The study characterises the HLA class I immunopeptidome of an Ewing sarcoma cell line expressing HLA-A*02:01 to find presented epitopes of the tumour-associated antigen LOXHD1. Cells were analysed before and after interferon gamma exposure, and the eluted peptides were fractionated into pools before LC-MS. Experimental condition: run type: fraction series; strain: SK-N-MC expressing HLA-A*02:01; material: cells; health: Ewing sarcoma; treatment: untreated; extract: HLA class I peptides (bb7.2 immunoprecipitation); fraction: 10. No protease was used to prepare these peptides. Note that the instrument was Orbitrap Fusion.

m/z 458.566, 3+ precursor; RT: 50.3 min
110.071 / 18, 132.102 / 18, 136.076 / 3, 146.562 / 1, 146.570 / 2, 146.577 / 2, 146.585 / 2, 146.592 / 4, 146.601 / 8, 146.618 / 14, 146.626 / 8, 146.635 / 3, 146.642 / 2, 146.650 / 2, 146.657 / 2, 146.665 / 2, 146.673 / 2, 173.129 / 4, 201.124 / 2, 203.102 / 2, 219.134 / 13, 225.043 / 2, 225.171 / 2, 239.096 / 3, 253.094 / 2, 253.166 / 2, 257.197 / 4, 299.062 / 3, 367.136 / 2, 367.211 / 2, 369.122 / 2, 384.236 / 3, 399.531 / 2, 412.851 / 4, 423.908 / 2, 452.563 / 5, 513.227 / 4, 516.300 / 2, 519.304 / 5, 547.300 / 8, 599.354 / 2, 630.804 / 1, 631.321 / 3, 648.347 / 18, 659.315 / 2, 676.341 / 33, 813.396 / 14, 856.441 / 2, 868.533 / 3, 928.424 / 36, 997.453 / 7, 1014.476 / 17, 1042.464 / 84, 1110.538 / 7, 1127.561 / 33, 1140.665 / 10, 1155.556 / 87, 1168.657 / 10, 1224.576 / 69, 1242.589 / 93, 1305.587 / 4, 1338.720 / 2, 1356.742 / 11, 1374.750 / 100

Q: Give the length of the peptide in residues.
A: It contains 11 residues.

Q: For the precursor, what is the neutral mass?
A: 1372.676 Da, which is the difference m/z − 1.00728 multiplied by 3.

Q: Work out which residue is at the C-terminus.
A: L/I = leucine or isoleucine.

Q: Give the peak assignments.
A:
imm(H)	110.071
y1	132.102
imm(Y)	136.076
y2-H2O	201.124
y2	219.134
int(HD)	253.094
b2-NH3	253.166
int(HDN)	367.136
b3-NH3	367.211
b3	384.236
precursor-H2O^3	452.563
b8-NH3^2	513.227
a4	519.304
b4	547.300
a5	648.347
b5-NH3	659.315
b5	676.341
b6	813.396
b7	928.424
a8	1014.476
b8	1042.464
a9	1127.561
b9	1155.556
b10-H2O	1224.576
b10	1242.589

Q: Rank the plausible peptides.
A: RLNYEHDNISL (firm, 99%)

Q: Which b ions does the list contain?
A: b3, b4, b5, b6, b7, b8, b9 and b10.

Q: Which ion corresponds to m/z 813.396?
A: You are looking at b6 at m/z 813.396, which corresponds to the first 6 residues (RLNYEH), charge 1+.